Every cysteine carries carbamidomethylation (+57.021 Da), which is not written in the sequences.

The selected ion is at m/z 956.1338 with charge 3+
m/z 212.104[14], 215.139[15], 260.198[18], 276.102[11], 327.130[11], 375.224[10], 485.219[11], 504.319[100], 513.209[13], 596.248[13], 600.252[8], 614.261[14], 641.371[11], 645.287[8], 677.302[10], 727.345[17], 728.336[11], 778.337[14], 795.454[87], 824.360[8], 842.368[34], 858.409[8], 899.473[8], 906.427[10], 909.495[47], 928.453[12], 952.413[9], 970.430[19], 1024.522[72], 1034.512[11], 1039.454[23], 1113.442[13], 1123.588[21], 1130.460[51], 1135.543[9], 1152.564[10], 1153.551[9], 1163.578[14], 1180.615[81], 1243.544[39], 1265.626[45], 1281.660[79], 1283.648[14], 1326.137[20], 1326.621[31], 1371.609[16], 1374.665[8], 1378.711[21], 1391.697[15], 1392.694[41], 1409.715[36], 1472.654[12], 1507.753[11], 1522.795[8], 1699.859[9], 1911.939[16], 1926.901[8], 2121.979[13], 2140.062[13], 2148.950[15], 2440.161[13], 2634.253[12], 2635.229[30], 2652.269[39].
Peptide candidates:
1. LTPN[+0.9840]NWTLDQCIQTGVDNPGHPFIK | uncertain
2. LTPNN[+0.9840]WTLDQCIQTGVDNPGHPFIK | outside chance
3. LTPNNWTLDQCIQTGVDNPGHPFIK as its M+1 isotope | outside chance
Explained peaks under the best match:
m/z 212.104[14] int(NP), 215.139[15] b(2), 260.198[18] y(2), 276.102[11] unknown, 327.130[11] int(PN[+0.9840]N), 375.224[10] unknown, 485.219[11] unknown, 504.319[100] y(4), 513.209[13] int(PN[+0.9840]NW), 596.248[13] unknown, 600.252[8] unknown, 614.261[14] int(PN[+0.9840]NWT), 641.371[11] y(5), 645.287[8] unknown, 677.302[10] unknown, 727.345[17] b(6), 728.336[11] unknown, 778.337[14] unknown, 795.454[87] y(7), 824.360[8] unknown, 842.368[34] unknown, 858.409[8] unknown, 899.473[8] unknown, 906.427[10] unknown, 909.495[47] y(8), 928.453[12] unknown, 952.413[9] unknown, 970.430[19] unknown, 1024.522[72] y(9), 1034.512[11] unknown, 1039.454[23] b(9)-17, 1113.442[13] unknown, 1123.588[21] y(10), 1130.460[51] unknown, 1135.543[9] unknown, 1152.564[10] unknown, 1153.551[9] unknown, 1163.578[14] y(20)(2+), 1180.615[81] y(11), 1243.544[39] unknown, 1265.626[45] unknown, 1281.660[79] y(12), 1283.648[14] unknown, 1326.137[20] unknown, 1326.621[31] y(23)(2+), 1371.609[16] unknown, 1374.665[8] unknown, 1378.711[21] unknown, 1391.697[15] y(13)-18, 1392.694[41] y(13)-17, 1409.715[36] y(13), 1472.654[12] unknown, 1507.753[11] unknown, 1522.795[8] y(14), 1699.859[9] unknown, 1911.939[16] unknown, 1926.901[8] unknown, 2121.979[13] unknown, 2140.062[13] y(19), 2148.950[15] unknown, 2440.161[13] y(21), 2634.253[12] y(23)-18, 2635.229[30] y(23)-17, 2652.269[39] y(23).

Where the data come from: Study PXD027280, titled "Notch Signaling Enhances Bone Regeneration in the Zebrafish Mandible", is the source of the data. Species: Danio rerio. Experimental condition: material: regenerating mandible tissue. Digested with trypsin. MS/MS acquired on Q Exactive HF. Fragment peaks have been charge-reduced to 1+ wherever their charge could be determined.